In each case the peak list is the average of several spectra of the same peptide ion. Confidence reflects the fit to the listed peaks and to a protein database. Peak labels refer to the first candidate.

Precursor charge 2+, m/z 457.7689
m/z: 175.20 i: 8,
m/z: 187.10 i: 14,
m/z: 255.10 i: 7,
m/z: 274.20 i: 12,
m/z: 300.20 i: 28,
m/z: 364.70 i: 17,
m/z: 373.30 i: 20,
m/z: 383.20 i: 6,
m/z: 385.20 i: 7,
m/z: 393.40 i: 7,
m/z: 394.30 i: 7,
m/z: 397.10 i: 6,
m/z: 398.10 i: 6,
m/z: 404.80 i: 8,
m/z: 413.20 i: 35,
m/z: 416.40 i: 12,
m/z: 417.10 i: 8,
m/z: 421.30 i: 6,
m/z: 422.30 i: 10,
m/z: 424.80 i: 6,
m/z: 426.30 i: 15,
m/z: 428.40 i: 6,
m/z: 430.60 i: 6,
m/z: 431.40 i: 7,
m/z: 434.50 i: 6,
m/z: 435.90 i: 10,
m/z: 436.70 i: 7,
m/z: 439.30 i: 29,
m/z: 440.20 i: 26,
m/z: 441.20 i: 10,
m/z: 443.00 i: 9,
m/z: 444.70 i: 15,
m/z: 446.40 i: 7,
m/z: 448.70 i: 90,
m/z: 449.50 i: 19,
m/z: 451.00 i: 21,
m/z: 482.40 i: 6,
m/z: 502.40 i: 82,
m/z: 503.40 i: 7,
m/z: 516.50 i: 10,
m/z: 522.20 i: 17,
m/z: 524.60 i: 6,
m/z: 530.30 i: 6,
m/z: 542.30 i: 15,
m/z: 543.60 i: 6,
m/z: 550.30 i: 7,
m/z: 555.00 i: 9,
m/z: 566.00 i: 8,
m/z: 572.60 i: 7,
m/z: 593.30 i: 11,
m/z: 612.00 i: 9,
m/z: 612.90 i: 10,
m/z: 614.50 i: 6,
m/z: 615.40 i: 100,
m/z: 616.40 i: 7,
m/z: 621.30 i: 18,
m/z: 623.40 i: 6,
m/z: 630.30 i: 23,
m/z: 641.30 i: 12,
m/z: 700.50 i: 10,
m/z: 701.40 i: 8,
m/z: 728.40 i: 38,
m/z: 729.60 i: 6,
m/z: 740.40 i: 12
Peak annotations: 175.20 [y1], 274.20 [y2], 373.30 [y3], 502.40 [y4], 615.40 [y5], 728.40 [y6], 187.10 [b2], 300.20 [b3], 413.20 [b4], 542.30 [b5], 641.30 [b6], 740.40 [b7], 623.40 [b6-H2O], 448.70 [precursor-H2O 2+], 503.40 [y4 isotope], 616.40 [y5 isotope], 729.60 [y6 isotope]
Assignment: DALLEVVR - high, 99%
PTMs: none | Calculated mass: 913.5233 Da | Bond coverage: 6 of 7

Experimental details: Sample source (organism): Schizosaccharomyces pombe. Fragmentation | CID. Fragment tolerance: 0.5 m/z.